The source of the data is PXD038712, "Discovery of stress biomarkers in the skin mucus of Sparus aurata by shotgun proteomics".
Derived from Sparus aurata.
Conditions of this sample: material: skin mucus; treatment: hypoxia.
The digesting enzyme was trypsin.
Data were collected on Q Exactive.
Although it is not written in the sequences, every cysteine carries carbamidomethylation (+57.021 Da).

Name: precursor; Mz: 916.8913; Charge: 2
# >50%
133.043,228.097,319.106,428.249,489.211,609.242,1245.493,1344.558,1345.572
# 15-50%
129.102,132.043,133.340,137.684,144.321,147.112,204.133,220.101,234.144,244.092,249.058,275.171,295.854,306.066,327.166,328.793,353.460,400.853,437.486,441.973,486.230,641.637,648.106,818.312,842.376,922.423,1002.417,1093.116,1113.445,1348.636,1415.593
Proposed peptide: TGCVAVDQCPCVHN[+0.9840]SK, 0.98
Modifications: deamidation on N14; Error: +1.6 ppm; Matched intensity: 48%; Bonds covered: 9 of 15; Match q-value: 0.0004; Protein: VWFD domain-containing protein (A0A671UB16); Position in protein: 285-300; Organism: Sparus aurata; Measured neutral mass: 1831.768 Da; Residues the ladder does not order: T1-C3, D7-Q8, P10-V12, H13-N14
Peak labels: b3 at 319.106 | y10 at 1245.493 | int. PCVHN[+0.9840] at 609.242 | y11 13C at 1345.572 | Imm-C(cam) at 133.043 | b5 at 489.211 | y11 at 1344.558 | y7 at 842.376 | y2 at 234.144 | y1-H2O at 129.102 | y12 at 1415.593 | y9-NH3 at 1113.445 | y4 at 486.230 | y8 at 1002.417 | y1 at 147.112